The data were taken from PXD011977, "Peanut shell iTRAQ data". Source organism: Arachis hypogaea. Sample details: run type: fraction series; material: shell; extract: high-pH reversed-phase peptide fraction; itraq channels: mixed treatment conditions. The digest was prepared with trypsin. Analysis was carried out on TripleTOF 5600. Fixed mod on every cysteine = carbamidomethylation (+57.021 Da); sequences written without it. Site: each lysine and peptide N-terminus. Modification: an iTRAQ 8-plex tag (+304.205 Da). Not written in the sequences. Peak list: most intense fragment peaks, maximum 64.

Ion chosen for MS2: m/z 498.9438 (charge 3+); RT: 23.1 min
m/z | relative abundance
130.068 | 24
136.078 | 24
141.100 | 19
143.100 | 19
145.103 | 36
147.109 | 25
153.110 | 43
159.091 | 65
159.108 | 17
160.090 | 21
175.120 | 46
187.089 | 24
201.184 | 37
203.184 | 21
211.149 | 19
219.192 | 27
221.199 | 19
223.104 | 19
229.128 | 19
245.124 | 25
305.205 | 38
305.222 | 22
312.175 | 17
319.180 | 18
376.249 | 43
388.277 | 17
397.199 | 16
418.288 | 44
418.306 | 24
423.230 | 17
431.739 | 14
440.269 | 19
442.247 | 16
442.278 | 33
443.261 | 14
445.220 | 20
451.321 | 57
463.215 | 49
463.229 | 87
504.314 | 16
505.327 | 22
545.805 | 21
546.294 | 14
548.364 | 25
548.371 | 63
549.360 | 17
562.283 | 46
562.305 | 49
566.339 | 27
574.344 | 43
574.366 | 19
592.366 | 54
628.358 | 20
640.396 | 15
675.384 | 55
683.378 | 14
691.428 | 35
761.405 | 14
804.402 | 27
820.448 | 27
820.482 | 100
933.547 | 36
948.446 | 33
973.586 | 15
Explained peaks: 175.120 [y1 +R], 319.180 [y3 +GS], 160.090 [y3(2+)], 463.229 [y5 +GS], 562.305 [y6 +V], 675.384 [y7 +L], 418.306 [b1 +I], 505.327 [b2 +S], 592.366 [b3 +S], 691.428 [b4 +V], 820.482 [b5 +E], 933.547 [b6 +L], 245.124 [y2-NH3], 445.220 [y5-H2O], 574.344 [b3-H2O]
Proposed peptide: ISSVELVGSGSR (99%)
Modified residues: only the fixed ones; Calculated mass: 1493.8356 Da; Mass error: -17.4 ppm; Share of listed intensity explained: 33%; Observed mass: 1493.810 Da